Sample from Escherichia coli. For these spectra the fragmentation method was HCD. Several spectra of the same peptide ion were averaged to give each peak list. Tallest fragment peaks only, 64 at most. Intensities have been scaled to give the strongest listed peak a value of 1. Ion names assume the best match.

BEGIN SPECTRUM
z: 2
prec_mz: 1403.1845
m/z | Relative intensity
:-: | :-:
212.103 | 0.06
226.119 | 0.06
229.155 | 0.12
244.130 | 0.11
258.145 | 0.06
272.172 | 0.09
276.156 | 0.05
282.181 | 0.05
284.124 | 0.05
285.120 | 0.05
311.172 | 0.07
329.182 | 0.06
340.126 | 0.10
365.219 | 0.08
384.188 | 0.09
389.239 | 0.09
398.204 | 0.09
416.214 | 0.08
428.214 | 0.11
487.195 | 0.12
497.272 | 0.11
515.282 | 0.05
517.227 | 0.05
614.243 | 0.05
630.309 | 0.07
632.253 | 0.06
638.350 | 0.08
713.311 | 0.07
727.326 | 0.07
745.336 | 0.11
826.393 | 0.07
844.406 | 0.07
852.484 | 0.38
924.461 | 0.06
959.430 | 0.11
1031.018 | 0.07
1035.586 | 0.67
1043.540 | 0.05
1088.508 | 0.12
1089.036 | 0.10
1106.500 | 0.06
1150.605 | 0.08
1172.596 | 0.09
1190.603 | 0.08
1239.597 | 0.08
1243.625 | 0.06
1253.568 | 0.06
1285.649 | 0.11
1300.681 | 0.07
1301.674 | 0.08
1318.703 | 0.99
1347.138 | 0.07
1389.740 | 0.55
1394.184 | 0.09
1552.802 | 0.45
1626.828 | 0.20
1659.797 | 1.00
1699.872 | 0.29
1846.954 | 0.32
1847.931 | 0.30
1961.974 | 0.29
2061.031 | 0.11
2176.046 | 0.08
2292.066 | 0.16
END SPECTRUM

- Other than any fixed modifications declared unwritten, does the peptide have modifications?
  No modification to report.

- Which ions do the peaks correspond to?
  258.145  y2-H2O
276.156  y2
284.124  internal PAD
311.172  b3-H2O
329.182  b3
389.239  y3
398.204  b4-H2O
416.214  b4
497.272  b5-H2O
515.282  b5
630.309  b6
727.326  b7-H2O
745.336  b7
826.393  b8-H2O
844.406  b8
959.430  b9
1031.018  y17++
1035.586  y8
1106.500  b10
1150.605  y9
1253.568  b11
1300.681  y11-H2O
1301.674  y11-NH3
1318.703  y11
1389.740  y12
1394.184  prec-H2O++
1552.802  y13
1699.872  y14
1846.954  y15
1847.931  y15 M+1
1961.974  y16
2061.031  y17
2176.046  y18

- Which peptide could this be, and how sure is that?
  ISQSVDDVDFFYAPADFRETLLEK
Match confidence: confident
Alternative assignments: none found

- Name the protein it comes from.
  CDP-diacylglycerol--serine O-phosphatidyltransferase PssA (pssA, P23830), residues 20 to 43.

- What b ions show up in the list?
  b3, b4, b5, b6, b7, b8, b9, b10 and b11.